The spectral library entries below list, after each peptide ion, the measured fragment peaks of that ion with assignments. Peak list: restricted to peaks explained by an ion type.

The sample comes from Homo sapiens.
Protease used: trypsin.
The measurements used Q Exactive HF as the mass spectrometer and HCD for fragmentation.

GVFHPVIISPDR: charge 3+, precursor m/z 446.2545
110.072 344 H immonium
120.082 580 F immonium
129.103 813 a2
157.100 157 b2
158.094 133 y1-NH3
175.122 999 y1
194.105 175 y3++
237.620 89 y4++
290.147 91 y2
370.179 115 y3-NH3
387.199 464 y3
441.222 239 b4
474.231 761 y4
587.322 352 y5
609.354 160 a6
637.343 366 b6
700.403 114 y6
750.435 384 b7
896.520 405 y8
Estimated confidence: 99%

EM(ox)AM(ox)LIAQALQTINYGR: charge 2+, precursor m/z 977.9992
136.077 137 Y immonium
175.120 247 y1
213.088 58 b2-CH4SO
219.079 85 internal M(ox)A
228.135 60 internal IN
232.141 163 y2
259.075 102 b2-H2O
277.088 57 b2
284.127 65 b3-CH4SO
330.111 263 b3-H2O
332.165 75 internal AM(ox)L
348.123 89 b3
395.207 98 y3
445.250 50 internal AM(ox)LI
477.148 618 b4-H2O
509.248 302 y4
590.231 230 b5-H2O
608.242 145 b5
622.332 121 y5
703.324 99 b6-H2O
723.380 247 y6
792.374 65 b7
831.445 87 y15-NH3++
834.408 58 y7-NH3
851.436 257 y7
927.466 47 b9-CH4SO
964.523 282 y8
969.483 78 precursor-NH3++
973.456 57 b9-H2O
991.462 53 b9
1035.556 359 y9
1163.630 382 y10
1234.659 999 y11
1347.746 388 y12
Estimated confidence: 99%

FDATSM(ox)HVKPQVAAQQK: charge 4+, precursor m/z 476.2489
147.114 547 y1
229.122 171 y4-NH3++
235.108 999 a2
258.146 419 y2-NH3
263.102 629 b2
435.251 461 y8++
474.264 463 y4
499.291 320 y9++
523.612 514 y14+++
528.268 331 y5-NH3
547.289 470 y15+++
617.351 534 y11++
644.365 561 y6
702.387 296 y13-CH4SO++
734.388 375 y13++
784.899 285 y14++
869.478 774 y8
997.583 321 y9
Estimated confidence: 99%

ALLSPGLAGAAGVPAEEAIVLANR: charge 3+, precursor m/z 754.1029
157.134 176 a2
175.119 163 y1
185.130 195 b2
268.168 97 internal PGL
298.142 318 internal PAE
298.214 67 b3
360.202 268 y3
427.187 264 internal PAEE
473.285 299 y4
572.358 411 y5
591.834 262 y11++
685.439 359 y6
756.472 308 y7
885.511 301 y8
979.557 170 b12
1014.541 302 y9
1078.605 294 b13
1085.589 160 y10
1182.657 999 y11
Estimated confidence: 99%

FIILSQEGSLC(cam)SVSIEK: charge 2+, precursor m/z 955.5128
147.112 112 y1
233.168 518 a2
258.151 53 y2-H2O
261.162 999 b2
276.156 134 y2
374.246 569 b3
458.224 150 internal LSQE
476.275 428 y4
487.334 64 b4
575.343 71 y5
662.380 205 y6
822.406 231 y7
1079.549 492 y10
1190.569 95 y11-H2O
1208.609 308 y11
1405.659 81 y13-H2O
Estimated confidence: 99%